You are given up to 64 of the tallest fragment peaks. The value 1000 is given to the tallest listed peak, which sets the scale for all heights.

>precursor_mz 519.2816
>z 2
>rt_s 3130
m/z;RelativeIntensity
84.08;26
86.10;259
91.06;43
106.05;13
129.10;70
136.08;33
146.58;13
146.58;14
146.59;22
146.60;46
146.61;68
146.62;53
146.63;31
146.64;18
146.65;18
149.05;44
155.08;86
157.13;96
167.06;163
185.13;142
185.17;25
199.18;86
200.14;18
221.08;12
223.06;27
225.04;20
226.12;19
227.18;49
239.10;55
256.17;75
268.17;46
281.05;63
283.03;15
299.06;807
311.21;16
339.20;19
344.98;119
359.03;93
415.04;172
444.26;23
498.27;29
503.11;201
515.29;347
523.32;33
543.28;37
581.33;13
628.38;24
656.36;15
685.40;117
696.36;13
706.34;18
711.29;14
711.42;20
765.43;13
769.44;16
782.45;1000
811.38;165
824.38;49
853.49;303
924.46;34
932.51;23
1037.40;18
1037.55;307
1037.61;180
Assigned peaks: 106.05 is y(1) +S, 581.33 is y(5), 696.36 is y(6) +D, 811.38 is y(7) +D, 924.46 is y(8) +L, 227.18 is b(2) +IL, 656.36 is b(6), 769.44 is b(7) +I, 932.51 is b(8) +Y, 199.18 is a(2), 1037.55 is p, 84.08 is immonium K-NH3, 86.10 is immonium L/I, 136.08 is immonium Y
Suggested sequence: ILDDAKIYS
Conf.: 0.90
Also possible: none found
Molecular formula: C47H76N10O16; Theoretical neutral mass: 1036.5441 Da; Cleavages seen: 7 of 8; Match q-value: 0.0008; Neutral mass: 1036.549 Da; Order taken from the database: A5-K6
Probable second peptide in the scan: ALAPGLPTARA/2 at m/z 519.31, with 185.13 is b(2), 256.17 is b(3), 515.29 is y(5), 523.32 is b(6), 628.38 is y(6), 685.40 is y(7), 782.45 is y(8), 853.49 is y(9)

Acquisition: Taxon: Homo sapiens. Sample conditions: run type: fraction series; strain: SK-N-MC expressing HLA-A*02:01; material: cells; health: Ewing sarcoma; treatment: untreated; extract: HLA class I peptides (bb7.2 immunoprecipitation); fraction: 6. The workflow contained no protease digestion step. Instrument for these spectra: Orbitrap Fusion.